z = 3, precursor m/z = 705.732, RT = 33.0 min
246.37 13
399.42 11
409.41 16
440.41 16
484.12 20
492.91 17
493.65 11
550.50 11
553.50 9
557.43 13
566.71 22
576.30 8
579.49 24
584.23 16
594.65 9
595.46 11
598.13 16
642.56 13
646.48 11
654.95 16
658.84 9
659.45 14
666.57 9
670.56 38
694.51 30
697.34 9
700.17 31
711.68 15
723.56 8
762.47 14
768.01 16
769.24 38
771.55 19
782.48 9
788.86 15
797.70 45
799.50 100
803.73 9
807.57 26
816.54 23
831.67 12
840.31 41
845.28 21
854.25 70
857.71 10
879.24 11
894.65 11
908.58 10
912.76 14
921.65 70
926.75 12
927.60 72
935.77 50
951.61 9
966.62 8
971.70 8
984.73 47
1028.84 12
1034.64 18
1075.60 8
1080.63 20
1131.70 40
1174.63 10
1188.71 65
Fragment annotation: y2 +VK = 246.37, y3 +Y = 409.41, y5 +GI = 579.49, y6 +D = 694.51, y7 +I = 807.57, y8 +N = 921.65, y9 +L = 1034.64, y10 +P = 1131.70, y10++ = 566.71, y11 +G = 1188.71, y12++ +K = 658.84, y13++ +E = 723.56, b3 +RLE = 399.42, b5 +AS = 557.43, b6 +L = 670.56, b7 +E = 799.50, b8 +K = 927.60, b9 +G = 984.73, b9++ = 492.91, b11++ +PL = 598.13, b12++ +N = 654.95, b13++ +I = 711.68, b14++ +D = 769.24, b15++ +G = 797.70, b16++ +I = 854.25, b17++ +Y = 935.77, b7-NH3 = 782.48, b9-H2O = 966.62, b17-H2O++ = 926.75, prec-H2O+++ = 700.17
Proposed peptides:
1. RLEASLEKGPLNIDGIYVK (confidence 99%)
Chemical formula: C95H159N25O29 | Calculated mass: 2114.1736 Da | Intensity explained: 67% | Backbone bonds with an ion: 14 of 18 | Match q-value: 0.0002

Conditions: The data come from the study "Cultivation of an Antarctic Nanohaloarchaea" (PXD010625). Recorded for this sample: run type: fraction series; organism: Candidatus Nanohaloarchaeum antarcticus with Halorubrum lacusprofundi (enrichment co-culture); material: cells (whole cell protein extract); extract: SDS-PAGE gel slice, in-gel trypsin digest; fraction: gel slice below 52 kDa. The enzyme used for digestion was trypsin. Data acquired on Orbitrap Fusion Lumos. Fragment masses are of low resolution, good to about 0.5 m/z.